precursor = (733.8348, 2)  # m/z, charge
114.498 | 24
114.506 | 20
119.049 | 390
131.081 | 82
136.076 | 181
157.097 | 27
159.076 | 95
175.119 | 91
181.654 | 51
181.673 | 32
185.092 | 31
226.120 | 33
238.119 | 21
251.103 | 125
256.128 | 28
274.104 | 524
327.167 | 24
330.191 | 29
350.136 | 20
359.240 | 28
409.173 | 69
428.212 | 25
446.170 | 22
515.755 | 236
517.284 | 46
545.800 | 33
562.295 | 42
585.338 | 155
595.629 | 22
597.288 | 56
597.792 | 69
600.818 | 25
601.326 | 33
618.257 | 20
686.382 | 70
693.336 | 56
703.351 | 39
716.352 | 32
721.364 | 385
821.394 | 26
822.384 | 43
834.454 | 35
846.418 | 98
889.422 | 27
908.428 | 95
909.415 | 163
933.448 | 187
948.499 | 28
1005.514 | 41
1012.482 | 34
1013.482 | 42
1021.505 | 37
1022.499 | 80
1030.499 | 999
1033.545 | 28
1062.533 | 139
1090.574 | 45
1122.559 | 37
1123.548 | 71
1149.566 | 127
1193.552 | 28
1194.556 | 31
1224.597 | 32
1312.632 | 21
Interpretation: SADYPSC[Carbamidomethyl]TPEALR (almost certain, 99%)
PTMs: carbamidomethylation on C7
Molecular formula: C61H95N17O23S
Error: +2.9 ppm
Matched intensity: 54%
Cleavages seen: 9 of 12
Precursor neutral mass: 1465.655 Da
Order taken from the database: S1-A2, P9-E10, A11-L12
Fragment matches:
a2: 131.081
Y immonium: 136.076
internal PS-28: 157.097
b2: 159.076
y1: 175.119
internal PS: 185.092
b3: 274.104
internal ADY: 350.136
y3: 359.240
internal PSC[Carbamidomethyl]T: 446.170
y9^2+: 515.755
y5: 585.338
y10^2+: 597.288
y10^2+ iso1: 597.792
y6: 686.382
y7: 846.418
y8: 933.448
y9-18: 1012.482
y9-17: 1013.482
y9: 1030.499
y10: 1193.552
y10 iso1: 1194.556

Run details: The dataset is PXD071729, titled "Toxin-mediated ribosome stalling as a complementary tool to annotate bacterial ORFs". The material is from Mycobacterium tuberculosis H37Rv. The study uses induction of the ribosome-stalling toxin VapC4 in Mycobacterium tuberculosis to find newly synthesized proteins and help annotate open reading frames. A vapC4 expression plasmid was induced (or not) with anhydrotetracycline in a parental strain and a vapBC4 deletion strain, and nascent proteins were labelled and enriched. Digestion of the proteins employed trypsin. Which instrument? Orbitrap Eclipse.